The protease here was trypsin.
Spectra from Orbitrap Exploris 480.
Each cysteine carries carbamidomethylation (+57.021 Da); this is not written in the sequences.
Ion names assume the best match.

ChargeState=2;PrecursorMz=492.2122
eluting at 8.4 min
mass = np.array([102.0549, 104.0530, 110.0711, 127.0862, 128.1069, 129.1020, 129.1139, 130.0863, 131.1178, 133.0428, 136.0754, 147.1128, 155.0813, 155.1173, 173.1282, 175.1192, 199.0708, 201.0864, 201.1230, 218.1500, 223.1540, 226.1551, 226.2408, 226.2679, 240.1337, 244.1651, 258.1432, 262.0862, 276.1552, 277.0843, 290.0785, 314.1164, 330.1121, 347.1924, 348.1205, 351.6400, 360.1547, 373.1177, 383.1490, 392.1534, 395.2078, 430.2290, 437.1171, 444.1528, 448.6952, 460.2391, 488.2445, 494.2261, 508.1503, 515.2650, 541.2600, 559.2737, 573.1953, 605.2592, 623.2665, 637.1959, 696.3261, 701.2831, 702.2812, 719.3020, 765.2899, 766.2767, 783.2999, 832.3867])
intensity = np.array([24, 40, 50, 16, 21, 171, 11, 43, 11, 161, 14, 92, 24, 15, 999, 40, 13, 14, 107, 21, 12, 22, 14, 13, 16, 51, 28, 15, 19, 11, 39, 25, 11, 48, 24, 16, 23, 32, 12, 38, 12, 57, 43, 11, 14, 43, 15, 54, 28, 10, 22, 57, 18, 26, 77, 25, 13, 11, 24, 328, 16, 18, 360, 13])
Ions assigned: a2+ (173.1282); y6+ (783.2999); y6-CH4SO+ (719.3020); y1-H2O+ (129.1020); imm. C(cam) (133.0428); b2+ (201.1230); y1+ (147.1128); y5+ (623.2665); y4-CH4SO+ (430.2290); y5-CH4SO+ (559.2737); y4+ (494.2261); y3+ (347.1924); internal-CEM[Oxidation] (437.1171); y1-NH3+ (130.0863); imm. M (104.0530); internal-CE (290.0785); y6++ (392.1534); y2-H2O+ (258.1432); internal-CEM[Oxidation]A (508.1503); y5-H2O+ (605.2592); imm. E (102.0549); internal-EM[Oxidation]A (348.1205); y6-CH4SO++ (360.1547); y2+ (276.1552); y6-NH3+ (766.2767); y6-H2O+ (765.2899); internal-CE-CO (262.0862); y7++ (448.6952); internal-AE (201.0864); y7-CH4SO+ (832.3867); y6-H2O++ (383.1490); internal-EM[Oxidation] (277.0843); internal-EM[Oxidation]A-H2O (330.1121)
Best hit: SLCEM[Oxidation]AEK
Estimated confidence: 99%
Chemical formula: C38H66N10O16S2
Precursor mass error: -0.1 ppm
Matched intensity: 82%
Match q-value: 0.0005
Order not shown by the fragments: none